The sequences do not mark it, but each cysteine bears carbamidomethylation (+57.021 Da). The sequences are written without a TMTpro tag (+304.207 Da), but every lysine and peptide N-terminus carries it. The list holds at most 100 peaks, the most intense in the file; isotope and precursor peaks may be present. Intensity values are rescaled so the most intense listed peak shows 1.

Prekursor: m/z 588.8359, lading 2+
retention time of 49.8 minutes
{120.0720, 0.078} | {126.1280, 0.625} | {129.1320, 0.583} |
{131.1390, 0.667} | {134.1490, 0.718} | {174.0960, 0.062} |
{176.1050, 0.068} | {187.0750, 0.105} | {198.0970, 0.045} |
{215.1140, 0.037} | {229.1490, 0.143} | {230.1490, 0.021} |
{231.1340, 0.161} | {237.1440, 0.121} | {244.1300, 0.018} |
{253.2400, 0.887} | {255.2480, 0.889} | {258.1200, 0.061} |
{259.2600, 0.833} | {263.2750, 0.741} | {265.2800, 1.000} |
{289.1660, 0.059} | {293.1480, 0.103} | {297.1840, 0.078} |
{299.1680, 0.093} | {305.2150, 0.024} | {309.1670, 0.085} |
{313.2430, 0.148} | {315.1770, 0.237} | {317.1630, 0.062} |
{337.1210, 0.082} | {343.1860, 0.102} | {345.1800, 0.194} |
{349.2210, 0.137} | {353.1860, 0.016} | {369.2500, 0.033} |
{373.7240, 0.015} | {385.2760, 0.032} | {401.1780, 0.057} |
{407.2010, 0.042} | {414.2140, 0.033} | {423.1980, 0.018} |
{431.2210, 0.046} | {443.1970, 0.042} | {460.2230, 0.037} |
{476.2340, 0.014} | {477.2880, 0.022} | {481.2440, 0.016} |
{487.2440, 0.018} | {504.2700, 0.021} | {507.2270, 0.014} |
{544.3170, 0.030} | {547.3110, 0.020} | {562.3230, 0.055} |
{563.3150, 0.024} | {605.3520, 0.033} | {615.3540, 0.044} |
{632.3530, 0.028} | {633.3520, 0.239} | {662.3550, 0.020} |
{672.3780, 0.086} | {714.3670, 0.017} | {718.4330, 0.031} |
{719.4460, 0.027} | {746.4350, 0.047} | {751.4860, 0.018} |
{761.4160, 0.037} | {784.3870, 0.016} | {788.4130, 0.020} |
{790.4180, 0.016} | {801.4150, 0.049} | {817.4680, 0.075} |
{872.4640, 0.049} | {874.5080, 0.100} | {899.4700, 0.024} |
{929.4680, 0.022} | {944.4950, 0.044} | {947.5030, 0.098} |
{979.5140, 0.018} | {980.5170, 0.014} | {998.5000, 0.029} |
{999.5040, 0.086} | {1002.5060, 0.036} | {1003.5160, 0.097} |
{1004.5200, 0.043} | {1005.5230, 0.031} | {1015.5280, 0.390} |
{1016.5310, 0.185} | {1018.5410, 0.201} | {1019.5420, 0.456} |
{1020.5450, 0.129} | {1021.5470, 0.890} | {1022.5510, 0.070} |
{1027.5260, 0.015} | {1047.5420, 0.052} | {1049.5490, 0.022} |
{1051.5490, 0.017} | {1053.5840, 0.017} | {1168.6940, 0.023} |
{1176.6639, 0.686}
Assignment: AEGAIAGAGR (0.90)
Mods: only the fixed ones; Molecular formula: C43[13C]7H86N14[15N]2O16; Explained intensity: 29%; Bonds covered: 7 of 9; Observed mass: 1175.657 Da
Fragment annotation: reporter at 126.1280; reporter at 129.1320; reporter at 131.1390; reporter at 134.1490; y2-NH3 at 215.1140; whole tag at 305.2150; y5-NH3 at 414.2140; y6 at 544.3170; b3 at 562.3230; a4 at 605.3520; y7 at 615.3540; b4 at 633.3520; y8 at 672.3780; b5 at 746.4350; y9-NH3 at 784.3870; y9 at 801.4150; b6 at 817.4680; b7 at 874.5080; precursor at 1176.6639

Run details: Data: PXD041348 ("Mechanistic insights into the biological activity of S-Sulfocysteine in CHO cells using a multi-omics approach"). organism=Cricetulus griseus. Sample conditions: run type: fraction series; strain: CHO-K1 GS; material: cells; extract: tryptic peptides, high pH reversed-phase fraction; fraction: fraction 2. The proteins underwent trypsin digestion. Spectrometer: timsTOF Pro.